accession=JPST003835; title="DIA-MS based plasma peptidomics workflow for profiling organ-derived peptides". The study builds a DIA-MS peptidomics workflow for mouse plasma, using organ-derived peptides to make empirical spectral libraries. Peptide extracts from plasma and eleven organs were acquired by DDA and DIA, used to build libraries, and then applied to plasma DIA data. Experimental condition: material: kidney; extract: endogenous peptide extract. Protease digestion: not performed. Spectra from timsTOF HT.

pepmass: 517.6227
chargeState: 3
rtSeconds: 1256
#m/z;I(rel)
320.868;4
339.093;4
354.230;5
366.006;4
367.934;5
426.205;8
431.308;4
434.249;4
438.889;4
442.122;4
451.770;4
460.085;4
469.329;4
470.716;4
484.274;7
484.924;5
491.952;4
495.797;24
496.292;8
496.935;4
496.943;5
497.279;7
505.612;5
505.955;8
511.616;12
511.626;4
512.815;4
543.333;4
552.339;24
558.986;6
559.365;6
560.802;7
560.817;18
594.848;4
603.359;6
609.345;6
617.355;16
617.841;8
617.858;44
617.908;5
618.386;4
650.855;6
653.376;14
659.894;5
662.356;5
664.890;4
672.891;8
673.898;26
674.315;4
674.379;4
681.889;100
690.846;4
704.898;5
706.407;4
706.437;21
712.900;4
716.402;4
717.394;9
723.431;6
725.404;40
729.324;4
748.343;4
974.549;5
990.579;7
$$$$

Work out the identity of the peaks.
431.308 = y3 +RKK, 559.365 = y4 +Q, 706.437 = y5 +F, 990.579 = y8 +ANV, 495.797 = y8²⁺, 552.339 = y9²⁺ +L, 617.858 = y10²⁺ +M, 653.376 = y11²⁺ +A, 681.889 = y12²⁺ +G, 725.404 = y13²⁺ +S, 609.345 = y10-NH3²⁺, 716.402 = y13-H2O²⁺, 729.324 = b8-NH3, 511.616 = precursor-H2O³⁺

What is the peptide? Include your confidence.
1. TSGAMLANVFQRKK (99%)